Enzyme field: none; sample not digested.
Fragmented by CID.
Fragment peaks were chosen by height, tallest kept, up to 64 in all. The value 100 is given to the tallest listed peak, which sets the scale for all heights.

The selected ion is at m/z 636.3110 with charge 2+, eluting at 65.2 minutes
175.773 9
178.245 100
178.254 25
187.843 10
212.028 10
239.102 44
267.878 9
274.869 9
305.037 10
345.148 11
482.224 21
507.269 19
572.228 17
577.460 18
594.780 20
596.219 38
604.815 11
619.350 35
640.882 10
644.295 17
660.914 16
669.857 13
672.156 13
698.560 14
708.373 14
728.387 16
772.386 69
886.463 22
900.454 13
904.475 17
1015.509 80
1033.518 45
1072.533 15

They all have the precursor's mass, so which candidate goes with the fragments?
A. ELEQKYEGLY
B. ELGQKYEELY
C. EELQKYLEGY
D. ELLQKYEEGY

C fits best.

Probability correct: 0.99
Assignments:
ion	m/z
y2+	239.102
b4-H2O+	482.224
y8++	507.269
y5+	644.295
y6+	772.386
b7-H2O+	886.463
y7+	900.454
b7+	904.475
b8-H2O+	1015.509
b8+	1033.518
b9-H2O+	1072.533